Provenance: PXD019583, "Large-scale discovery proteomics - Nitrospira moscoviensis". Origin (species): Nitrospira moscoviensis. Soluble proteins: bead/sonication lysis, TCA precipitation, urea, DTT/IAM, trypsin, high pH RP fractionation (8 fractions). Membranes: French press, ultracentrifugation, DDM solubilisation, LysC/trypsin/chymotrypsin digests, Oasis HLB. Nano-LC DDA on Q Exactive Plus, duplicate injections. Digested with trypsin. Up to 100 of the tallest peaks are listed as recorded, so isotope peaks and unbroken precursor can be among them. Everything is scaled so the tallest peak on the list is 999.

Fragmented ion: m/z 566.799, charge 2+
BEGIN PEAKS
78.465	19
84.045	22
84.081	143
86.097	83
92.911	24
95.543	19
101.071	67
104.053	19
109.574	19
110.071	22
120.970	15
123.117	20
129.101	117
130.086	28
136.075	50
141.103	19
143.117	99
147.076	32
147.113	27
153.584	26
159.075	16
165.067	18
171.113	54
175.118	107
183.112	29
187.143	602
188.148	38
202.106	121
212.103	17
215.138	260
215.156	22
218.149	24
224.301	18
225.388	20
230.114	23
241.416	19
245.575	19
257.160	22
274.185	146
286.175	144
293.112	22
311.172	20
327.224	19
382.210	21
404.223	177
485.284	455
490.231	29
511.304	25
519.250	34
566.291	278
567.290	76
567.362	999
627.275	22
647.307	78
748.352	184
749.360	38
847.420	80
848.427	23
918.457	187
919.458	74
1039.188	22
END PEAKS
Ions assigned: 175.118 y1+ +R, 404.223 y4+ +GTA, 519.250 y5+ +D, 647.307 y7+ +GA, 748.352 y8+ +T, 847.420 y9+ +V, 918.457 y10+ +A, 215.138 b2+ +TI, 286.175 b3+ +A, 187.143 a2+, 143.117 AV-CO internal, 159.075 TG internal, 171.113 AV internal, 212.103 TGA-H2O internal, 230.114 TGA internal, 86.097 Imm-L/I, 188.148 a2+ isotope, 749.360 y8+ isotope, 848.427 y9+ isotope, 919.458 y10+ isotope
Best candidate: TIAVTGADGTAR (0.99)
Molecular formula: C46H81N15O18
Monoisotopic mass: 1131.5884 Da
Share of listed intensity explained: 43%
Backbone bonds with an ion: 7 of 11
Protein match: Dihydrolipoyl dehydrogenase (lpd, A0A0K2GBB3)
Observed mass: 1131.583 Da
Order not shown by the fragments: T1-I2, G6-A7, G9-A11